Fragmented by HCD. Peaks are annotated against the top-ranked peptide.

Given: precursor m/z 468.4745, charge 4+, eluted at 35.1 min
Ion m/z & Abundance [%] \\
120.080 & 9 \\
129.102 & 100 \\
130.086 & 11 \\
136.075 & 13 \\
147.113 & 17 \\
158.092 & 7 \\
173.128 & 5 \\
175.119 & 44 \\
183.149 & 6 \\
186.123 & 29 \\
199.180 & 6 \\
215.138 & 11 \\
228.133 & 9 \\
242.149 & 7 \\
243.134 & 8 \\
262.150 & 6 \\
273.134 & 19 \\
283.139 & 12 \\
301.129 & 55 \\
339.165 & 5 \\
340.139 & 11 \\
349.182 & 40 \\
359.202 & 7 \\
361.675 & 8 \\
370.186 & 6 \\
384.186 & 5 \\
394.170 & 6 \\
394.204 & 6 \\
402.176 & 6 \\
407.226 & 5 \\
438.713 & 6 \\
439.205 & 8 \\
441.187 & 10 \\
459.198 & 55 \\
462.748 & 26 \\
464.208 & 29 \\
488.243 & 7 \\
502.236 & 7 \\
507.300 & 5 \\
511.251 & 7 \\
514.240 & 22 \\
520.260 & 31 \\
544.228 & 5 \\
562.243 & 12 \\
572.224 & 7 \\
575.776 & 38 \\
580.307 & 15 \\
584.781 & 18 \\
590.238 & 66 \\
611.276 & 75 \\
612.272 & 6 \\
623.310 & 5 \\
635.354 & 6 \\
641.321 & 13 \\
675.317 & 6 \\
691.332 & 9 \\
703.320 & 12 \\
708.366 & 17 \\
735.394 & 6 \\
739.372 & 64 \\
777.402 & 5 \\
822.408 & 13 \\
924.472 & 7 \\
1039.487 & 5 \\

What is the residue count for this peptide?
It contains 16 residues.

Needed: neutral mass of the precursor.
1869.869 Da, i.e. (m/z − 1.00728) × 4.

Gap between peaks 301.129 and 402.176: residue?
Observed 101.047, residue mass 101.048, matched to threonine (T).

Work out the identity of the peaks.
120.08 -> Imm-F, 136.08 -> Imm-Y, 158.09 -> y1-17, 175.12 -> y1, 186.12 -> internal-GK, 215.14 -> internal-LE-28, 243.13 -> internal-LE, 262.15 -> y2, 273.13 -> a2, 301.13 -> b2, 349.18 -> y3, 361.68 -> y6-17^2+, 370.19 -> y6^2+, 402.18 -> b3, 441.19 -> b4-18, 459.20 -> b4, 462.75 -> y8^2+, 464.21 -> y4, 511.25 -> y9-18^2+, 520.26 -> y9^2+, 562.24 -> a5, 572.22 -> b5-18, 575.78 -> y10-18^2+, 584.78 -> y10^2+, 590.24 -> b5, 611.28 -> y5, 641.32 -> y11^2+, 703.32 -> b6, 739.37 -> y6

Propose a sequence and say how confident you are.
HYTGMLEDGKKFDSSR
Estimated confidence: 99%
Not ruled out: none close

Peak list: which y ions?
y1, y2, y3, y4, y5, y6, y8, y9, y10 and y11.

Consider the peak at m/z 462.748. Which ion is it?
The signal at m/z 462.748 corresponds to y8^2+, namely the last 8 residues (GKKFDSSR), charge 2+.

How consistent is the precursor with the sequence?
Since the calculated m/z is 468.4743, the error works out to +0.5 ppm.